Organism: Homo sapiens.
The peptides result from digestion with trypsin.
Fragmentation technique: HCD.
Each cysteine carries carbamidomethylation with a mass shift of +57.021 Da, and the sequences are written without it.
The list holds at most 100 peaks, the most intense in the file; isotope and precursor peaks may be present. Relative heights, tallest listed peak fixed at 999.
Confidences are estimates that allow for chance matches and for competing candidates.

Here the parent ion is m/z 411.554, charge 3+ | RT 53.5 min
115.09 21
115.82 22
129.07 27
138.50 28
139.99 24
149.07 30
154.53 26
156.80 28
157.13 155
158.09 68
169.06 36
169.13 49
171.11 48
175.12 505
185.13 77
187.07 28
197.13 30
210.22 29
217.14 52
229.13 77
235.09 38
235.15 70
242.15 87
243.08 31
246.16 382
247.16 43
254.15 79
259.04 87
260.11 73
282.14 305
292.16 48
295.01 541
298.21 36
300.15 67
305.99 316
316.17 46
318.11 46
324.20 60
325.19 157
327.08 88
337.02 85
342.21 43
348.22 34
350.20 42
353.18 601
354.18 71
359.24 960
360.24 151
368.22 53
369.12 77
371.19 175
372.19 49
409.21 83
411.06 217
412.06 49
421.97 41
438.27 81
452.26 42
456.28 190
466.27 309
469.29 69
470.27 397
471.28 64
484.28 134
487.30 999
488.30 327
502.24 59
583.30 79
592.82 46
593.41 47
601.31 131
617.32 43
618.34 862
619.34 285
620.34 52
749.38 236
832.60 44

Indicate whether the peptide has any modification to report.
No.

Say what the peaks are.
y4: 487.30
y3: 359.24
y5: 618.34
b4-H2O: 353.18
y1: 175.12
y4-NH3: 470.27
y2: 246.16
y4 isotope: 488.30
b5-H2O: 466.27
b3-H2O: 282.14
y5 isotope: 619.34
y6: 749.38
a5: 456.28
b4: 371.19
internal LA-CO: 157.13
y3 isotope: 360.24
b5: 484.28
y5-NH3: 601.31
internal QL: 242.15
internal LA: 185.13
y2-NH3: 229.13
internal MQ: 260.11
b4-H2O isotope: 354.18
y4-H2O: 469.29
y1-NH3: 158.09
b3: 300.15
y4-NH3 isotope: 471.28
y5 2nd isotope: 620.34
b4 isotope: 372.19
internal GL: 171.11
internal ALM: 316.17
y3-NH3: 342.21
y2 isotope: 247.16
b2-H2O: 169.06
internal LAL: 298.21
b2: 187.07

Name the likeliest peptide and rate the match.
EGLALMMQLAR (prob. 99%)

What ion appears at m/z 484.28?
Assignment for m/z 484.28: b5, i.e. the first 5 residues (EGLAL), charge 1+.

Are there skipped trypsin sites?
It has none.

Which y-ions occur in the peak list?
y1, y2, y3, y4, y5 and y6.

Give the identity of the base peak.
The ion observed at m/z 487.30 is y4. It represents the last 4 residues (QLAR), charge 1+.